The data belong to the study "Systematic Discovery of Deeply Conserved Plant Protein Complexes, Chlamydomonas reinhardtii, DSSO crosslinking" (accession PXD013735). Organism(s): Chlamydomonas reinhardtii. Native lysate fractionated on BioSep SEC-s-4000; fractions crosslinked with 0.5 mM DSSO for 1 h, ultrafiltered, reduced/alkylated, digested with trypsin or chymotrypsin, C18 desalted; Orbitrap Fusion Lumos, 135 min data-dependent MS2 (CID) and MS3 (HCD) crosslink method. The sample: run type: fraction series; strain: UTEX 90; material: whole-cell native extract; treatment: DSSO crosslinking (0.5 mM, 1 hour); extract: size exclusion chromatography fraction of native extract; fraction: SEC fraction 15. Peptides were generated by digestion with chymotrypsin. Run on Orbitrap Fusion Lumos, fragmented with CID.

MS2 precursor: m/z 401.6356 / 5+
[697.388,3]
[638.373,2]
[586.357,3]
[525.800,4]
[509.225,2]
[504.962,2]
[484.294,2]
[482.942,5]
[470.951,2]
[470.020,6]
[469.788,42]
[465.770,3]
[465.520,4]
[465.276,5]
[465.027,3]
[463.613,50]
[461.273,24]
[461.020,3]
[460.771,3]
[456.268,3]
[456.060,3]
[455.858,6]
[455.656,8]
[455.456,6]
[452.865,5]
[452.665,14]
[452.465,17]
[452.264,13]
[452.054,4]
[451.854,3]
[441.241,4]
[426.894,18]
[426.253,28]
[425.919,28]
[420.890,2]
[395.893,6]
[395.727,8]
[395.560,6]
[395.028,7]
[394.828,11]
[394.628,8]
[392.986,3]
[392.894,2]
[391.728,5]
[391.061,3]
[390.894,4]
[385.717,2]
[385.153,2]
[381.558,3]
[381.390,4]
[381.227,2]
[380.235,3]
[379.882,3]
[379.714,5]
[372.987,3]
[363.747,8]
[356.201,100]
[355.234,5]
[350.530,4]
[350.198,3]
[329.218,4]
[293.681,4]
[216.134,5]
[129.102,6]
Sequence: KIIKKDPDGKSIGKSDKF, probability 0.50
Measured neutral mass: 2003.142 Da
Assigned peaks: 356.201 (y10³⁺), 469.788 (b8²⁺), 461.273 (b8-NH3²⁺), 426.894 (y12³⁺), 363.747 (b6²⁺), 355.234 (b6-NH3²⁺), 441.241 (y8²⁺), 329.218 (internal-KSI)